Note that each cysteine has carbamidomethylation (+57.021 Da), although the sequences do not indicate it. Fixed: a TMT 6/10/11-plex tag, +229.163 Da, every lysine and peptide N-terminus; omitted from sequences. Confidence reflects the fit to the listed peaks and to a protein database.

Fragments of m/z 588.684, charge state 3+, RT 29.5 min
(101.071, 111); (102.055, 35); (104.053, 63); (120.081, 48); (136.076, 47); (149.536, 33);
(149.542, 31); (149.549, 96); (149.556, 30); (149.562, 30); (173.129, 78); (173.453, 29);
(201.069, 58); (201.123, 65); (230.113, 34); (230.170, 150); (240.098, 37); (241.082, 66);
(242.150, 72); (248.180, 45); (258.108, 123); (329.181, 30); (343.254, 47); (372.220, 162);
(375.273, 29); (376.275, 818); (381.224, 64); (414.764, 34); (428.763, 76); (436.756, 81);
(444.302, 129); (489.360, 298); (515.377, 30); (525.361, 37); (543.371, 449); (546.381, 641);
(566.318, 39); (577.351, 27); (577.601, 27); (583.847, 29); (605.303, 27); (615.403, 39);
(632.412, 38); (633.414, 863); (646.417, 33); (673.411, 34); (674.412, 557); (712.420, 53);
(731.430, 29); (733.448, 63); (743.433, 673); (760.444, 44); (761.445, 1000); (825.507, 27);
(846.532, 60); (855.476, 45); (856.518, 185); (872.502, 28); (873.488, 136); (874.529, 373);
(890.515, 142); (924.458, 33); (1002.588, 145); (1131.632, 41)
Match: LTVMSLQESGLK (0.99)
Elemental formula: C72[13C]8H140N16[15N]2O23S; Theoretical neutral mass: 1763.0269 Da; Bonds covered: 11 of 11; Protein match: Filamin-B (FLNB, O75369); Residues: 2290-2301; Taxon: Homo sapiens; Neutral mass: 1763.030 Da
Ions assigned:
| m/z | ion |
|---|---|
| 101.071 | imm Q |
| 102.055 | imm E |
| 104.053 | imm M |
| 173.129 | internal TV-CO |
| 201.123 | internal TV |
| 230.113 | internal QE-CO |
| 230.170 | whole tag |
| 240.098 | internal QE-H2O |
| 242.150 | internal LQ |
| 258.108 | internal QE |
| 329.181 | internal SLQ |
| 343.254 | b1 |
| 376.275 | y1 |
| 436.756 | y6-H2O++ |
| 444.302 | b2 |
| 489.360 | y2 |
| 515.377 | a3 |
| 525.361 | b3-H2O |
| 543.371 | b3 |
| 546.381 | y3 |
| 615.403 | y4-H2O |
| 633.414 | y4 |
| 646.417 | a4 |
| 674.412 | b4 |
| 733.448 | a5 |
| 743.433 | b5-H2O |
| 761.445 | b5 |
| 846.532 | a6 |
| 856.518 | b6-H2O |
| 872.502 | y6-H2O |
| 873.488 | y6-NH3 |
| 874.529 | b6 |
| 890.515 | y6 |
| 1002.588 | b7 |
| 1131.632 | b8 |

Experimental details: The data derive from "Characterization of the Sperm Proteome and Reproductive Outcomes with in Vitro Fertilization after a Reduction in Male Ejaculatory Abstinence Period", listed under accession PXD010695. Sample: Homo sapiens. Experimental condition: material: sperm from semen; clinical group: normal. Digest: trypsin. The fragmentation method was HCD, and the measurements were made on Orbitrap Fusion.